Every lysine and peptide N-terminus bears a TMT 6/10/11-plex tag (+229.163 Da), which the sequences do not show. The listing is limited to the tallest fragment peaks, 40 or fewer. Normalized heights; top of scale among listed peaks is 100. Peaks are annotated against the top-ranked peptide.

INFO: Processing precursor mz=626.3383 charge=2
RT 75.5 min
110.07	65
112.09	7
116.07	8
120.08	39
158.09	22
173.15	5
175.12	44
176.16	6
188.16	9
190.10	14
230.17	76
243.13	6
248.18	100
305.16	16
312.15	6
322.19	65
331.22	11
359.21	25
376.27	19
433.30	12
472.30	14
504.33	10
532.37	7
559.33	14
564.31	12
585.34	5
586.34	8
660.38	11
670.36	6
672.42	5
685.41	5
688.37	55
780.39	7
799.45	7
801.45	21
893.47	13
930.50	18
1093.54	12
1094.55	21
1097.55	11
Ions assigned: y1 +R 175.12 | y2 +F 322.19 | y4 +LE 564.31 | y6 +SE 780.39 | y7 +L 893.47 | b1 +E 359.21 | b2 +L 472.30 | b3 +S 559.33 | b4 +E 688.37 | b5 +L 801.45 | b6 +E 930.50 | y1-NH3 158.09 | y2-NH3 305.16 | b4-H2O 670.36 | a1 331.22 | a4 660.38 | internal-EL 243.13 | imm(R-NH3) 112.09 | imm(F) 120.08 | whole tag 230.17
Proposed sequence: ELSELEFR - firm
Modified residues: only the fixed ones
Formula: C53[13C]4H91N12[15N]O18
Calculated monoisotopic mass: 1250.6710 Da
Precursor error: -7.1 ppm
Bonds covered: 7 of 7
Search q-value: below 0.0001
Source protein: Titin (TTN, A0A5F5PKC5)
Species: Equus caballus
Stretches of unproven order: none

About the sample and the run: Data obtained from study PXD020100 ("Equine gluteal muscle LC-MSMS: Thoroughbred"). The specimen is from Equus caballus. Conditions of this sample: strain: Thoroughbred; material: gluteus medius muscle; mixed groups: 5 RER-susceptible and 5 control horses in one TMT11 multiplex. Proteins were digested with trypsin. Spectra were acquired on Q Exactive HF.